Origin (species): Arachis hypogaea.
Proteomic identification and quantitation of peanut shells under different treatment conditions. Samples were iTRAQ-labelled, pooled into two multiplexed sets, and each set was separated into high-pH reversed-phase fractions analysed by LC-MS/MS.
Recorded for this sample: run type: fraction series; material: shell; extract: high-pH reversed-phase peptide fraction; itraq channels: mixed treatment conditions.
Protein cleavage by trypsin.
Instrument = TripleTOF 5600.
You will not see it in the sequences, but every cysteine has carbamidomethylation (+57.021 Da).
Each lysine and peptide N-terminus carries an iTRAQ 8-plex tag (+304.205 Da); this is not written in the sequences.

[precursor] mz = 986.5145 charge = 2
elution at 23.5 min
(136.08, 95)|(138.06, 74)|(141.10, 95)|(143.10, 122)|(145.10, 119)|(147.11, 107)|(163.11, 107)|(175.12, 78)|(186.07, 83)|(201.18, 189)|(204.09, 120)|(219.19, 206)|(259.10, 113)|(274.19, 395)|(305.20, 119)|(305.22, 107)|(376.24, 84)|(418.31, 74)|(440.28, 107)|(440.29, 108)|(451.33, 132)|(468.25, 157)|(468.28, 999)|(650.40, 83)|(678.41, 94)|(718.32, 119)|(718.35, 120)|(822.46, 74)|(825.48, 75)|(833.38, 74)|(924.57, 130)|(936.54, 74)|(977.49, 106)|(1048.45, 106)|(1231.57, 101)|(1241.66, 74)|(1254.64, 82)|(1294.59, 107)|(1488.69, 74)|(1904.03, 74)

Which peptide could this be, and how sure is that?
YPLFVSQDGSNADVR
ID confidence: confident, 99%

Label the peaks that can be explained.
468.28 -> b1, 274.19 -> y2, 718.35 -> y7, 440.28 -> a1, 1294.59 -> y12, 1048.45 -> y10, 977.49 -> prec-H2O²⁺, 136.08 -> imm. Y, 678.41 -> b3, 175.12 -> y1, 825.48 -> b4, 833.38 -> y8

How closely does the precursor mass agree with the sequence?
The error is +7.1 ppm relative to the theoretical m/z of 986.5075.